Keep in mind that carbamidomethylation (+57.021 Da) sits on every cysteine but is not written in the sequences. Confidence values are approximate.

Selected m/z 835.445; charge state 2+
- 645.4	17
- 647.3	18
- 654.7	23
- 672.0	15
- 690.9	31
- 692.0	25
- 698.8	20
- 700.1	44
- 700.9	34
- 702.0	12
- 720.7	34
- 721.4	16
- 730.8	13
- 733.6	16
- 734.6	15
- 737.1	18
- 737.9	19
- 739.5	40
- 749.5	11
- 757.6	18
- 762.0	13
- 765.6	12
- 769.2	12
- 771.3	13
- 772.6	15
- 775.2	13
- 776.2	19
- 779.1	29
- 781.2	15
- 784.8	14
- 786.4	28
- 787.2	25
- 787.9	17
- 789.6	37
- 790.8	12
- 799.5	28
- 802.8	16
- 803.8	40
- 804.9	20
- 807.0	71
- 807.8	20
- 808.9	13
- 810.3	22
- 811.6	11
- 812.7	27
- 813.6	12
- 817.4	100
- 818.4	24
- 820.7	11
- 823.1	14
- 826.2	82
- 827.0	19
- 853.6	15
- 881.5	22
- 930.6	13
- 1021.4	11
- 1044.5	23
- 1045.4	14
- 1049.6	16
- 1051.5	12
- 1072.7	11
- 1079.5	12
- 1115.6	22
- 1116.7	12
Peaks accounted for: y7 at 881.5, y8 at 1044.5, y9 at 1115.6, b8 at 789.6, b10 at 1049.6, prec-H2O 2+ at 826.2, y8 13C at 1045.4, y9 13C at 1116.7
Likeliest peptide: VVGAEVAYFIDVLM[Oxidation]K (60%); or something else (40%)
Observed mass: 1668.875 Da

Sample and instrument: Conditions of this sample: run type: standard; material: synthetic tryptic peptide pool. Spectra were recorded on Orbitrap Fusion ETD using CID fragmentation. MS2 resolution: low (0.5 m/z tolerance). These are synthetic peptides, not a digest.